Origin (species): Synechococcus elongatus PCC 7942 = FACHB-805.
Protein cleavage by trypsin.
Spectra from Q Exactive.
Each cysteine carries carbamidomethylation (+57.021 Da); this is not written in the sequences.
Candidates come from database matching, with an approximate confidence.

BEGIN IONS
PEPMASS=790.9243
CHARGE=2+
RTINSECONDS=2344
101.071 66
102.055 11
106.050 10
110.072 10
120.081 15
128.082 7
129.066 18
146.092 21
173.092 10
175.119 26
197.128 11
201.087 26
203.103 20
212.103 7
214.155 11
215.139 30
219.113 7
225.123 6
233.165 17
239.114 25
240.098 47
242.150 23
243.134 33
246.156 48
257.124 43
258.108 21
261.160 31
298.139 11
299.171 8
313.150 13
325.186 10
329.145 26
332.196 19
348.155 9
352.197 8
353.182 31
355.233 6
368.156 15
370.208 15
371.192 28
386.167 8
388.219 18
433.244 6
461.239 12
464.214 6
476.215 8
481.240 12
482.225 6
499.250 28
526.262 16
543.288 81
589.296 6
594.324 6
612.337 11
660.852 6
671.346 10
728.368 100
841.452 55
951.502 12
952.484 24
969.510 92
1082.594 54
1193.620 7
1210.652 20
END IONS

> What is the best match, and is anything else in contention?
LEQQIQLGQPAEAR 98%

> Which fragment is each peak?
Q immonium 101.071, E immonium 102.055, AE-CO internal 173.092, y1 175.119, AE internal 201.087, QI-CO internal 214.155, a2 215.139, b2-H2O 225.123, EQ-H2O internal 240.098, QI internal 242.150, b2 243.134, y2 246.156, QQ internal 257.124, EQ internal 258.108, PAE internal 298.139, QLG internal 299.171, b3-H2O 353.182, IQL internal 355.233, EQQ-H2O internal 368.156, QQI internal 370.208, b3 371.192, EQQ internal 386.167, b4-H2O 481.240, b4-NH3 482.225, b4 499.250, y5-NH3 526.262, y5 543.288, b5-H2O 594.324, b5 612.337, y12-H2O++ 660.852, y6 671.346, y7 728.368, y8 841.452, y9-H2O 951.502, y9-NH3 952.484, y9 969.510, y10 1082.594, y11-NH3 1193.620, y11 1210.652

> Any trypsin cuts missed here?
None present.